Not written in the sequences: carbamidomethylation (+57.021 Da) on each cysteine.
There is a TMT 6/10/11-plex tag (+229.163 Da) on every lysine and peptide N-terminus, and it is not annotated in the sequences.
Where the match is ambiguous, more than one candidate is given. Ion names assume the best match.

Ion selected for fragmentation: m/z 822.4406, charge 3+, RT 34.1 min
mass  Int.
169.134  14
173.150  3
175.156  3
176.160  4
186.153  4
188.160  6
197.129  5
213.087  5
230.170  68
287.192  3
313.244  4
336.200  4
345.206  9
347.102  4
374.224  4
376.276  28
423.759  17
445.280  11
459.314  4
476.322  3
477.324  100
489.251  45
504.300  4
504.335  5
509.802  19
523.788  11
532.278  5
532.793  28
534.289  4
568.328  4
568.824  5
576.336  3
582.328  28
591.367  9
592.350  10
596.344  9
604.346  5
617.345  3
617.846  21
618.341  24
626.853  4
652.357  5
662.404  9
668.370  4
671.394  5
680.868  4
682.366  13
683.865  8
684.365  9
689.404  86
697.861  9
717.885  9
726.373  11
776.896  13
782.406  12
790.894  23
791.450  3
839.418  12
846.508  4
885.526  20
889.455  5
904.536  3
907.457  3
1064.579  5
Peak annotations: [(169.134, "int(PV-CO)"), (197.129, "int(PV)"), (213.087, "int(PD)"), (230.170, "cleaved tag"), (287.192, "b1"), (336.200, "y4-H2O²⁺"), (345.206, "y4²⁺"), (347.102, "int(CGE)"), (374.224, "b2"), (376.276, "y1"), (423.759, "b4²⁺"), (459.314, "y2-H2O"), (477.324, "y2"), (489.251, "b3"), (523.788, "b5-H2O²⁺"), (532.793, "b5²⁺"), (576.336, "int(KW(diox))"), (582.328, "b6²⁺"), (592.350, "y3"), (617.846, "b7²⁺"), (671.394, "y4-H2O"), (689.404, "y4"), (697.861, "b8²⁺"), (726.373, "b9²⁺"), (790.894, "b10²⁺"), (839.418, "b11²⁺"), (846.508, "b4"), (885.526, "y6"), (1064.579, "b5")]
Match: GSDKW(diox)VACGEPVPDTK
How sure: highly likely, 90%
Close rivals: none
Mods: dioxidation on W5 | Molecular formula: C99[13C]12H176N23[15N]3O34S | Calculated monoisotopic mass: 2464.2877 Da | Error: +5.0 ppm | Explained intensity: 71% | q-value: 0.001 | Protein's organism: Mus musculus | Stretches of unproven order: none

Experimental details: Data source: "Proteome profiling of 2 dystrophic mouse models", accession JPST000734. Taxon: Mus musculus. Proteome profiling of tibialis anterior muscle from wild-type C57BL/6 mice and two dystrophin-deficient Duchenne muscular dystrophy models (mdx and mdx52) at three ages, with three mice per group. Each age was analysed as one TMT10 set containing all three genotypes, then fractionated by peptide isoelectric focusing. Digested with trypsin. Instrument: Q Exactive (fragmentation by HCD).